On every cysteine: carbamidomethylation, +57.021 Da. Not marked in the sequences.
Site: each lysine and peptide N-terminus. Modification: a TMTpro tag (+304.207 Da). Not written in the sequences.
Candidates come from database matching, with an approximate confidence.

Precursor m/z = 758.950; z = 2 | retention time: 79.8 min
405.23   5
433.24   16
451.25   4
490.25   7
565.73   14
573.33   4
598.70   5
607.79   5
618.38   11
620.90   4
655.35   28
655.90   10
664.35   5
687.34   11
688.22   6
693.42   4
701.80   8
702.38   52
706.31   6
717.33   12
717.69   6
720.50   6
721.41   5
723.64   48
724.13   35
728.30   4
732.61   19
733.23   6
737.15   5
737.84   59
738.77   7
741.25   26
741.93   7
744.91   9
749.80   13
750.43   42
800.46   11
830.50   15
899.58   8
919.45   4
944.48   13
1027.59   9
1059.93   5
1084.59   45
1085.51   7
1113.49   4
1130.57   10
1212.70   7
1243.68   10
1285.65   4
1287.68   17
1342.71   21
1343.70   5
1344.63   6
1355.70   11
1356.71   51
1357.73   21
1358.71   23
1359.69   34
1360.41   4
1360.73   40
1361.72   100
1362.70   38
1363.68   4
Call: QGQVINWIVR (confidence 99%)
PTMs: only the fixed ones | Monoisotopic mass: 1515.8846 Da | Matched intensity: 23% | Taxon: Streptomyces formicae
Peak identities:
ion	m/z
y4	573.33
y5	687.34
y6	800.46
y7	899.58
y8	1027.59
y9	1084.59
b1	433.24
b2	490.25
b3	618.38
b4	717.33
b5	830.50
b6	944.48
b7	1130.57
b8	1243.68
b9	1342.71
b7-NH3	1113.49
a1	405.23
parent-H2O++	749.80
y5 iso1	688.22
y9 iso1	1085.51
b9 iso1	1343.70

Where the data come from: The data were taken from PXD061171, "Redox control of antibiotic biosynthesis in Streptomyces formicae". organism=Streptomyces formicae. The proteins were cleaved with trypsin. Spectra from Orbitrap Eclipse, fragmentation method CID. Fragment masses are of low resolution, good to about 0.5 m/z.